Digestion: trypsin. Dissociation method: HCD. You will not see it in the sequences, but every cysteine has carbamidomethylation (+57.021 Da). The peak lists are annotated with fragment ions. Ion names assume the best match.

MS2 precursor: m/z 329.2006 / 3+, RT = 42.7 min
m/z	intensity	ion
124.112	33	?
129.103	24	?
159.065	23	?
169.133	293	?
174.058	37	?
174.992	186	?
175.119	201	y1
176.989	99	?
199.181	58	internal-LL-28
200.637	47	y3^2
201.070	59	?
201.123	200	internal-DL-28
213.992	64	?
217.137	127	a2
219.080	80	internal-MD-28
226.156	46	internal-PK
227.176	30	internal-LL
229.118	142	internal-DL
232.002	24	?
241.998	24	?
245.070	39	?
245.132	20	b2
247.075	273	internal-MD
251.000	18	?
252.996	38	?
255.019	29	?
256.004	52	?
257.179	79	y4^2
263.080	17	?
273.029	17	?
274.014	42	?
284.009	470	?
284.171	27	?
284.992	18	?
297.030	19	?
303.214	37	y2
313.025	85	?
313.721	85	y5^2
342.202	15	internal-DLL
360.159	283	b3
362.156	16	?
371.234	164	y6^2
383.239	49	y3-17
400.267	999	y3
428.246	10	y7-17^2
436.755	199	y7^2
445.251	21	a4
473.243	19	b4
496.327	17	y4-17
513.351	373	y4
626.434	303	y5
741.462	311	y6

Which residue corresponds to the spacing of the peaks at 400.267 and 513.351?
A difference of 113.084 is observed; it matches leucine or isoleucine (L/I), residue mass 113.084.

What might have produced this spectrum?
LMDLLPKR
Confidence: almost certain, 99%

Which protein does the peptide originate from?
Cleavage and polyadenylation specificity factor subunit 6 (CPSF6, Q16630), residues 140 to 147.